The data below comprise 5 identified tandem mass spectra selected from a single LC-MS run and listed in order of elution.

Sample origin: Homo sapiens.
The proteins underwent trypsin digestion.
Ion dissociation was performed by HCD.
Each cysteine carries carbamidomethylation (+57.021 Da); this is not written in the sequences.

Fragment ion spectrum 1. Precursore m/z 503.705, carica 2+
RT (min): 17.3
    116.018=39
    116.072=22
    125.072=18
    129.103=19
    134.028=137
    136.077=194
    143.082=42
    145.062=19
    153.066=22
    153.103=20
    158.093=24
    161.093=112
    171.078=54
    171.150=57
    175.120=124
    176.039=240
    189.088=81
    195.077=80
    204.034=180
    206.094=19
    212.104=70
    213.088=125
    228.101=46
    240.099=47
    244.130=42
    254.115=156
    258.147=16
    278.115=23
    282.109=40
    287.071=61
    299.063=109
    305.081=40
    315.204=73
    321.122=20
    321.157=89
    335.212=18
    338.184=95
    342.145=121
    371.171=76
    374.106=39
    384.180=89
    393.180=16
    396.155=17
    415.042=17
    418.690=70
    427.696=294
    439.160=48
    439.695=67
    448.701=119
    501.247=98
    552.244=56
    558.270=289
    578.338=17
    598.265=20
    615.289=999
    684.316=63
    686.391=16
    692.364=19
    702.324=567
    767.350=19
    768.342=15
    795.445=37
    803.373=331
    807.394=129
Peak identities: 175.120 [y1] | 338.184 [y2] | 501.247 [y3] | 558.270 [y4] | 615.289 [y5] | 702.324 [y6] | 803.373 [y7] | 158.093 [y1-NH3] | 321.157 [y2-NH3] | 598.265 [y5-NH3] | 684.316 [y6-H2O] | 393.180 [y7-H2O 2+] | 145.062 [internal SG] | 161.093 [internal TS-CO] | 171.078 [internal TS-H2O] | 189.088 [internal TS] | 278.115 [internal GGY] | 136.077 [Y immonium]
Candidate: [Carbamyl]-CTSGGYYR
Estimated confidence: highly likely, 90%
Protein match: Methylthioribulose-1-phosphate dehydratase (APIP, Q96GX9)

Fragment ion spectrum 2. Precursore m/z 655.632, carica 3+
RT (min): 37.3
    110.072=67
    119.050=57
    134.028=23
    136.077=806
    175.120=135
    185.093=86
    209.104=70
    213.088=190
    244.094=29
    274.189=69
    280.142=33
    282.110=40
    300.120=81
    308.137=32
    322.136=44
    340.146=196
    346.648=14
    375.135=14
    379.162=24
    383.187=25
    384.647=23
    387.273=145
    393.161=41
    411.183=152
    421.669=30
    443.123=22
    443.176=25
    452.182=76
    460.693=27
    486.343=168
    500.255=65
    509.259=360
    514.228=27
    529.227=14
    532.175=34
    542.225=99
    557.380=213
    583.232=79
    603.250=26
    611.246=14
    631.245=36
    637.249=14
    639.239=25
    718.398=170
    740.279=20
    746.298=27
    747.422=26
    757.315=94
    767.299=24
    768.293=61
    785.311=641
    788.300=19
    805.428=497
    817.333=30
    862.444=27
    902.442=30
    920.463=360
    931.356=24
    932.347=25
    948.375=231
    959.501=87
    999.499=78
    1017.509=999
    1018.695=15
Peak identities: 175.120 [y1] | 274.189 [y2] | 387.273 [y3] | 486.343 [y4] | 557.380 [y5] | 340.146 [b3] | 411.183 [b4] | 542.225 [b5] | 785.311 [b7] | 393.161 [b7 2+] | 948.375 [b8] | 902.442 [y8-NH3] | 999.499 [y9-NH3] | 500.255 [y9-NH3 2+] | 322.136 [b3-H2O] | 639.239 [b6-NH3] | 767.299 [b7-H2O] | 384.647 [b7-NH3 2+] | 931.356 [b8-NH3] | 383.187 [a4] | 514.228 [a5] | 757.315 [a7] | 185.093 [internal PD-CO] | 209.104 [internal AH] | 213.088 [internal PD] | 244.094 [internal NE] | 280.142 [internal AHA] | 282.110 [internal PDS-H2O] | 300.120 [internal PDS] | 375.135 [internal MNE] | 110.072 [H immonium] | 136.077 [Y immonium]
Candidate: MAHAMNEYPDSCAVLVR via the M+1 peak
Estimated confidence: highly likely, 90%
Protein match: Methylthioribulose-1-phosphate dehydratase (APIP, Q96GX9)

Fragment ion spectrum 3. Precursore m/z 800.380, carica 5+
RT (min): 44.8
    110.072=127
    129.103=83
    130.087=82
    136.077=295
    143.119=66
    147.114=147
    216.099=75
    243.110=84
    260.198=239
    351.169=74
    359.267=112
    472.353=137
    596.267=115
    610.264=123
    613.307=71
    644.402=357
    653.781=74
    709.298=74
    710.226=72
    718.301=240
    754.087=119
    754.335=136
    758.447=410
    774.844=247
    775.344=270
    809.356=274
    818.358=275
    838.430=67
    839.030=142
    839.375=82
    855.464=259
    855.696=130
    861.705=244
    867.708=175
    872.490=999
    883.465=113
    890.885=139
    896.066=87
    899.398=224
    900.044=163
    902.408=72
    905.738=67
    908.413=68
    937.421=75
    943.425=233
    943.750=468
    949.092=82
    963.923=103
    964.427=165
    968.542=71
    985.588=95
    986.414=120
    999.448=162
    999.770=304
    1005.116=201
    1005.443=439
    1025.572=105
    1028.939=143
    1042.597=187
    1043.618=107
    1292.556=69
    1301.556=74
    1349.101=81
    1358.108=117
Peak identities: 147.114 [y1] | 260.198 [y2] | 359.267 [y3] | 472.353 [y4] | 644.402 [y6] | 758.447 [y7] | 872.490 [y8] | 1042.597 [y10] | 216.099 [b3] | 610.264 [b11 2+] | 653.781 [b12 2+] | 718.301 [b13 2+] | 774.844 [b14 2+] | 818.358 [b15 2+] | 963.923 [b17 2+] | 867.708 [b23 3+] | 943.425 [b25 3+] | 1005.116 [b27 3+] | 129.103 [y1-H2O] | 130.087 [y1-NH3] | 855.464 [y8-NH3] | 968.542 [y9-NH3] | 1025.572 [y10-NH3] | 709.298 [b13-H2O 2+] | 809.356 [b15-H2O 2+] | 890.885 [b16-H2O 2+] | 1292.556 [b23-NH3 2+] | 243.110 [internal NQ] | 110.072 [H immonium] | 136.077 [Y immonium] | 775.344 [b14 2+ isotope] | 964.427 [b17 2+ isotope] | 1005.443 [b27 3+ isotope]
Candidate: AGSYTSQHSYHSELSYQESFHSSINQGLNNGDLVLK
Estimated confidence: almost certain, 99%
Protein match: V-set and immunoglobulin domain-containing protein 8 (VSIG8, P0DPA2)

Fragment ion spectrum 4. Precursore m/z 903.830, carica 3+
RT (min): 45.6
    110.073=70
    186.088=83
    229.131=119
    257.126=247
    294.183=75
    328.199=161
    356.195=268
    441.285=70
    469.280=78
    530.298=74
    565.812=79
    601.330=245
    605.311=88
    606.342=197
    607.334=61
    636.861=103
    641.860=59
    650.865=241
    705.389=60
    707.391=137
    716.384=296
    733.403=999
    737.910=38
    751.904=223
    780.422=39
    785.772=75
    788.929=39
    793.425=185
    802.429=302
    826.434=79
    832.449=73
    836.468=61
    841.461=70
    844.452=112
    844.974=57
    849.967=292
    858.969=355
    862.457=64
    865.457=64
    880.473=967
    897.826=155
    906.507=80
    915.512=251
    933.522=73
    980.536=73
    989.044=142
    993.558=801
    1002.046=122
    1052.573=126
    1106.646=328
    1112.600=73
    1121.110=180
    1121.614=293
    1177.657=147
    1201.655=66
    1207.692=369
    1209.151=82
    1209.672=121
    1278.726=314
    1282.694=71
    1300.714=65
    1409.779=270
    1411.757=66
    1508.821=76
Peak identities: 294.183 [y2] | 733.403 [y6] | 880.473 [y7] | 993.558 [y8] | 1106.646 [y9] | 1207.692 [y10] | 1278.726 [y11] | 1409.779 [y12] | 705.389 [y12 2+] | 1508.821 [y13] | 933.522 [y17 2+] | 1002.046 [y18 2+] | 1052.573 [y19 2+] | 1121.110 [y20 2+] | 1177.657 [y21 2+] | 186.088 [b3] | 257.126 [b4] | 356.195 [b5] | 469.280 [b6] | 606.342 [b7] | 707.391 [b8] | 844.452 [b9] | 530.298 [b11 2+] | 565.812 [b12 2+] | 1201.655 [b13] | 601.330 [b13 2+] | 1300.714 [b14] | 650.865 [b14 2+] | 716.384 [b15 2+] | 751.904 [b16 2+] | 802.429 [b17 2+] | 858.969 [b18 2+] | 915.512 [b19 2+] | 989.044 [b20 2+] | 862.457 [y7-H2O] | 826.434 [b9-H2O] | 1112.600 [b12-H2O] | 1282.694 [b14-H2O] | 641.860 [b14-H2O 2+] | 793.425 [b17-H2O 2+] | 849.967 [b18-H2O 2+] | 906.507 [b19-H2O 2+] | 980.536 [b20-NH3 2+] | 229.131 [a4] | 328.199 [a5] | 441.285 [a6] | 897.826 [p-H2O 3+] | 110.073 [H immonium] | 1121.614 [y20 2+ isotope]
Candidate: GAGAVIHTHSKAAVMATLLFPGREFK
Estimated confidence: almost certain, 99%
Protein match: Methylthioribulose-1-phosphate dehydratase (APIP, Q96GX9)

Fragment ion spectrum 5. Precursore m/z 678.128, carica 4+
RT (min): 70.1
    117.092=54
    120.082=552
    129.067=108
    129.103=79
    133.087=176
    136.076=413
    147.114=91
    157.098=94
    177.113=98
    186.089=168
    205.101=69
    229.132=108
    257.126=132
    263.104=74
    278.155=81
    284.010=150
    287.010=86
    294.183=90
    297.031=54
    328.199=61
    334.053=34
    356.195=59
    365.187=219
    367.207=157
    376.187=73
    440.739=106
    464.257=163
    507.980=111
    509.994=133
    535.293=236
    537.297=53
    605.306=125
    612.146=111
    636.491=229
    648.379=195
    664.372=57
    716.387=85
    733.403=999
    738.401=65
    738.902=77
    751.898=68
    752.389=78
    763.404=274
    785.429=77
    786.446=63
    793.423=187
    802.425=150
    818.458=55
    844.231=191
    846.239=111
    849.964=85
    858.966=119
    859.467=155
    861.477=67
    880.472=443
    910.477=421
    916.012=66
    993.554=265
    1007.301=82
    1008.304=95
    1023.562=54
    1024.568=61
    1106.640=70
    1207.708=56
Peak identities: 147.114 [y1] | 294.183 [y2] | 733.403 [y6] | 367.207 [y6 2+] | 880.472 [y7] | 440.739 [y7 2+] | 993.554 [y8] | 1106.640 [y9] | 785.429 [y21 3+] | 818.458 [y22 3+] | 129.067 [b2] | 186.089 [b3] | 257.126 [b4] | 356.195 [b5] | 716.387 [b15 2+] | 751.898 [b16 2+] | 802.425 [b17 2+] | 858.966 [b18 2+] | 129.103 [y1-H2O] | 793.423 [b17-H2O 2+] | 849.964 [b18-H2O 2+] | 229.132 [a4] | 328.199 [a5] | 120.082 [F immonium] | 859.467 [b18 2+ isotope]
Candidate: GAGAVIHTHSKAAVMATLLFPGREFK
Estimated confidence: highly likely, 90%
Protein match: Methylthioribulose-1-phosphate dehydratase (APIP, Q96GX9)